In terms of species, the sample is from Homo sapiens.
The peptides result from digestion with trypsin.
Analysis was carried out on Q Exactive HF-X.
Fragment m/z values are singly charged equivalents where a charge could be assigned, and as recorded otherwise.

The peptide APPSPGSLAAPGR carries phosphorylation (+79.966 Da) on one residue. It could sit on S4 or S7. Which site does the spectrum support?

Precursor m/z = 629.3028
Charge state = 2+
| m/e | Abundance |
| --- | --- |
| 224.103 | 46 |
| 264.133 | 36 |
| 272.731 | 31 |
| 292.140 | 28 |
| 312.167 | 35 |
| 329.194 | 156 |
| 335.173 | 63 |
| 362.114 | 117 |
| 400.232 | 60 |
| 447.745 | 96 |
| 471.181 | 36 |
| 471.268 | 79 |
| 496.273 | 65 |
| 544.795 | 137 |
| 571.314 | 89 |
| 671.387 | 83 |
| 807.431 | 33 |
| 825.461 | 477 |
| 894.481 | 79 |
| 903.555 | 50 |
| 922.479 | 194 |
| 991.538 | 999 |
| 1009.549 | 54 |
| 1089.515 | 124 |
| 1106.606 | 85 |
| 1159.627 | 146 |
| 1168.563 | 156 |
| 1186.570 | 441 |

The peptide is APPS[+79.9663]PGSLAAPGR; the site is S4. The ions y7 at 671.387 and y9 at 825.461 fit S4 and not S7.

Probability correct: 99%
Marked peaks: 329.194: y3, 400.232: y4, 471.268: y5, 671.387: y7, 825.461: y9, 1089.515: y11, 1186.570: y12, 312.167: y3-17, 894.481: y10-98, 447.745: y10-98(2+), 991.538: y11-98, 496.273: y11-98(2+), 1168.563: y12-18, 544.795: y12-98(2+), 335.173: b4-98, 362.114: int PPS[+79.9663]